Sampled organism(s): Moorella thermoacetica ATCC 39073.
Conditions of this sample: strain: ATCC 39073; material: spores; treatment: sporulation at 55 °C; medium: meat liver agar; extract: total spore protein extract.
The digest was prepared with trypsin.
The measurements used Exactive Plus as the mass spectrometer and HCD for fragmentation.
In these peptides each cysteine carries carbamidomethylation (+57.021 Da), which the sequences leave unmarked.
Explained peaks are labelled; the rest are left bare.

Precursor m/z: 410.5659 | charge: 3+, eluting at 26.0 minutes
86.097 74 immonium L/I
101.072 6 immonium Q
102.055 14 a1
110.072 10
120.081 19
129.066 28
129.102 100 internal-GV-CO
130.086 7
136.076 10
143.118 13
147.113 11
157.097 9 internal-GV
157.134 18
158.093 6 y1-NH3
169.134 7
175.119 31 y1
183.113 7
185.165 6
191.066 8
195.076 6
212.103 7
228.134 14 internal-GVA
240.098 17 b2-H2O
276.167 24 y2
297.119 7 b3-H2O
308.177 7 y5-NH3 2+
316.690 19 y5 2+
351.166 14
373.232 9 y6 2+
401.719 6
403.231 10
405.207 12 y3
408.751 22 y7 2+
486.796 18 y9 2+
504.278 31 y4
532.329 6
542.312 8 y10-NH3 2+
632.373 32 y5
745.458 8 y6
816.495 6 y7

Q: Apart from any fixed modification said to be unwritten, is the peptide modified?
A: No, there is none to report.

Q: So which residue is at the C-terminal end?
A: It is arginine (R).

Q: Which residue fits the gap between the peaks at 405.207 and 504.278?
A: The interval measures 99.071 and matches valine (V), residue mass 99.068.

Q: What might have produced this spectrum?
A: EQGVAIKVETR
Reliability: near certain, 99%

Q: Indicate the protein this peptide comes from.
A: PTS system D-fructose-specific IIB component (F1P-forming), Frc family / PTS system D-fructose-specific IIC component (F1P-forming), Frc family (Moth_0013, Q2RMI6), residues 30 to 40 (other genes whose proteins hold it: 1).

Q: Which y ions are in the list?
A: y1, y2, y3, y4, y5, y6, y7 and y9.